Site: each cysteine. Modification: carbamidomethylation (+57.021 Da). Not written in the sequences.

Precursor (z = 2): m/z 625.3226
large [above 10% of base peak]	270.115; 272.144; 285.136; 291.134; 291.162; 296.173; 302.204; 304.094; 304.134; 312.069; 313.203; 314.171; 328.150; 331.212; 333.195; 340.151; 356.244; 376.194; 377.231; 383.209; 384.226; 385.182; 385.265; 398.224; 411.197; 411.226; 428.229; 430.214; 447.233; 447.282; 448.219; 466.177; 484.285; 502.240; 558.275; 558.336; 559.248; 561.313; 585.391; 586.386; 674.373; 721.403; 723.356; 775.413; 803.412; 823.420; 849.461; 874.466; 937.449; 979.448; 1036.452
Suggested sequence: VGRDVFEASGGR, probability 99%
Chemical formula: C52H84N18O18
Mass error: +7.6 ppm
Intensity explained: 38%
Cleavages seen: 6 of 11
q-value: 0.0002
Taxon: Hordeum vulgare
Neutral mass: 1248.631 Da
Residues the ladder does not order: V1-R3, S9-R12
Assignments:
272.144,y_3-NH3
296.173,b_3-NH3
313.203,b_3
376.194,y_4
411.197,b_4-NH3
428.229,b_4
430.214,y_5-NH3
447.233,y_5
558.275,y_6-H2O
559.248,y_6-NH3
674.373,b_6
723.356,y_7
775.413,a_7
803.412,b_7
874.466,b_8
937.449,y_9

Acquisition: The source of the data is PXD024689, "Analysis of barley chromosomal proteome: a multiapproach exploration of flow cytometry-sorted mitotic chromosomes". The sample is from Hordeum vulgare. Sample conditions: strain: Morex. The protein sample was treated with trypsin for digestion. Run on maXis.